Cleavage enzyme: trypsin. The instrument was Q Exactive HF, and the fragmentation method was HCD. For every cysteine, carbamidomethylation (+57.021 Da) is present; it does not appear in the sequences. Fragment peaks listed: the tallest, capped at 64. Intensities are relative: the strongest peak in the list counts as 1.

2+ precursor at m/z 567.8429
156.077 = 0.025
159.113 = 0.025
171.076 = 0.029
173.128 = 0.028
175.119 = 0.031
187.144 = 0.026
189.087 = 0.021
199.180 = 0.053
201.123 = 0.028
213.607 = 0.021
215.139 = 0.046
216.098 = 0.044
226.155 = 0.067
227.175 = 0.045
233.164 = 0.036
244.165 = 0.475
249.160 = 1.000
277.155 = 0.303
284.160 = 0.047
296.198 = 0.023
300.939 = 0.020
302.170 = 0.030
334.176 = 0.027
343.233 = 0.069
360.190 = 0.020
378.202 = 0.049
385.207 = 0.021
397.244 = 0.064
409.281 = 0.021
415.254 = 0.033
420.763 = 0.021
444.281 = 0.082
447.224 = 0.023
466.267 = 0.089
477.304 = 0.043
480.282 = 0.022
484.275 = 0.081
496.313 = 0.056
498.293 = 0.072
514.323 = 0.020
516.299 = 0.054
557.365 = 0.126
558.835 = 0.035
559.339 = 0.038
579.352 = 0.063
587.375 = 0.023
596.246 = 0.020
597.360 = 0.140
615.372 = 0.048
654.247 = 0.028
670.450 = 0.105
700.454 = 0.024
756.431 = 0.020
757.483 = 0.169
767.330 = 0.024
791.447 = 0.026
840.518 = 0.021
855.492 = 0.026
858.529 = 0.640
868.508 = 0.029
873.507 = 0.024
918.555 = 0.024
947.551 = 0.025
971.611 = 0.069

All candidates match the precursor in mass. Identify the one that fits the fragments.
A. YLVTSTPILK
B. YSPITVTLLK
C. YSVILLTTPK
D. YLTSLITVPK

D = YLTSLITVPK.

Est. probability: 99%
Fragment ions: 171.076 -> int. TS-H2O; 173.128 -> int. SL-CO; 187.144 -> int. LT-CO; 189.087 -> int. TS; 199.180 -> int. LI-CO; 201.123 -> int. SL; 215.139 -> int. LT; 226.155 -> y2-H2O; 227.175 -> int. LI; 244.165 -> y2; 249.160 -> a2; 277.155 -> b2; 284.160 -> int. LTS-H2O; 302.170 -> int. LTS; 343.233 -> y3; 360.190 -> b3-H2O; 378.202 -> b3; 415.254 -> int. LTSL; 420.763 -> y8-H2O++; 444.281 -> y4; 447.224 -> b4-H2O; 477.304 -> y9-H2O++; 557.365 -> y5; 558.835 -> p-H2O++; 559.339 -> p-H2O++ isotope; 670.450 -> y6; 757.483 -> y7; 840.518 -> y8-H2O; 858.529 -> y8; 873.507 -> b8-H2O; 971.611 -> y9